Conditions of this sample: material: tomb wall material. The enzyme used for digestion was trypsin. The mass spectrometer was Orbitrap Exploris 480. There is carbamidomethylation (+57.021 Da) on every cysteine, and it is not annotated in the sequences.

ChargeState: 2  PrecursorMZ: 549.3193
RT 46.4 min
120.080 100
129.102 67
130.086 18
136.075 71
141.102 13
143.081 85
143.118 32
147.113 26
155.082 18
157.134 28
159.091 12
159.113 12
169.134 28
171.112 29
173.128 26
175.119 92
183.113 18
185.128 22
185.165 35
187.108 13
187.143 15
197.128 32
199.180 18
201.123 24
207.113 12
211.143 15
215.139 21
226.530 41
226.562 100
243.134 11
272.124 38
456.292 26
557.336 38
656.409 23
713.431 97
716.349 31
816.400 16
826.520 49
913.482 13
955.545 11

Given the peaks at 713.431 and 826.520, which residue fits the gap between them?
The spacing of 113.089 matches leucine or isoleucine (L/I), whose residue mass is 113.084.

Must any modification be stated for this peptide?
No, there is none to report.

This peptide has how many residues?
11 residues.

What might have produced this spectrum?
AAELGVTPLAR, 0.99

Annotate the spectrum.
175.119 [y1], 456.292 [y4], 557.336 [y5], 656.409 [y6], 713.431 [y7], 826.520 [y8], 955.545 [y9], 143.081 [b2], 272.124 [b3]

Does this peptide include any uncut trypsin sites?
No missed cleavages.

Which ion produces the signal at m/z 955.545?
The m/z 955.545 peak is y9, meaning the last 9 residues (ELGVTPLAR), charge 1+.